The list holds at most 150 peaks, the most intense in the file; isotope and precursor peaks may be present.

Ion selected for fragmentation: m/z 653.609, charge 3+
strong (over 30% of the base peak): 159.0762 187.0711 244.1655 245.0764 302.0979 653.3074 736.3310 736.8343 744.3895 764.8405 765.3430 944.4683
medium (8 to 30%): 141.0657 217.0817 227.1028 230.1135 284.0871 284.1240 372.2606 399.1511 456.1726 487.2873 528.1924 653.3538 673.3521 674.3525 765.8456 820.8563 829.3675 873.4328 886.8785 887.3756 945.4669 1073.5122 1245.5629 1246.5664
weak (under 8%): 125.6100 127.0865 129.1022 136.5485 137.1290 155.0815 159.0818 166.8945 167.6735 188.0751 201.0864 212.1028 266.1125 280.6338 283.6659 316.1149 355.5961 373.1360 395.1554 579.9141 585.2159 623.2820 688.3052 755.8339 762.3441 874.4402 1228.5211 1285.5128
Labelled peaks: int(GP-CO) = 127.0865 | y_1-H2O = 129.1022 | int(GP) = 155.0815 | a_2 = 159.0762 | b_2 = 187.0711 | b_2 isotope = 188.0751 | int(EA) = 201.0864 | int(DE-CO) = 217.0817 | int(PE) = 227.1028 | y_2 = 244.1655 | int(DE) = 245.0764 | int(EGP-H2O) = 266.1125 | b_3-H2O = 284.0871 | int(EGP) = 284.1240 | b_3 = 302.0979 | int(ADE) = 316.1149 | y_3 = 372.2606 | int(ADEG) = 373.1360 | int(DEGP) = 399.1511 | y_4 = 487.2873 | int(PEGDE) = 528.1924 | b_6 = 585.2159 | y_12++ = 623.2820 | y_6 = 673.3521 | y_6 isotope = 674.3525 | y_14++ = 736.3310 | y_14++ isotope = 736.8343 | y_7 = 744.3895 | y_15-H2O++ = 755.8339 | y_15++ = 764.8405 | y_15++ isotope = 765.3430 | y_15++ 2nd isotope = 765.8456 | y_16-NH3++ = 820.8563 | y_16++ = 829.3675 | y_8 = 873.4328 | y_8 isotope = 874.4402 | y_17++ = 886.8785 | y_17++ isotope = 887.3756 | y_9 = 944.4683 | y_9 isotope = 945.4669 | y_10 = 1073.5122 | y_12 = 1245.5629
Proposed peptides: {"DADEGPEGDEAEAGEDKPK": "confident, 99%"}
Chemical formula: C78H119N21O38; Cleavages seen: 14 of 18; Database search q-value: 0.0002; Protein match: Chaperone protein HtpG (htpG, A0A2K8U5H4); Protein's organism: Candidatus Thiodictyon; Order taken from the database: D1-A2, G8-D9, G14-E15, P18-K19

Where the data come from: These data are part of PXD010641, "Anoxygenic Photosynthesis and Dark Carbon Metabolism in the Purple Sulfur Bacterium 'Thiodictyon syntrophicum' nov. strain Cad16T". Sample species: Candidatus Thiodictyon syntrophicum str. Cad16. Cell pellets lysed in sodium deoxycholate, sonicated, digested with iST kit; nanoLC C18 column, Q Exactive DDA, label-free quantification with MaxQuant. Conditions of this sample: strain: Cad16T; genome: GCA_002813775.1; material: cells from in situ dialysis bag culture; medium: autotrophic Pfennig's medium II; setting: Lake Cadagno chemocline, in situ. Peptides were produced with trypsin as the protease. The peptide ions were fragmented by HCD; the mass spectrometer was Q Exactive.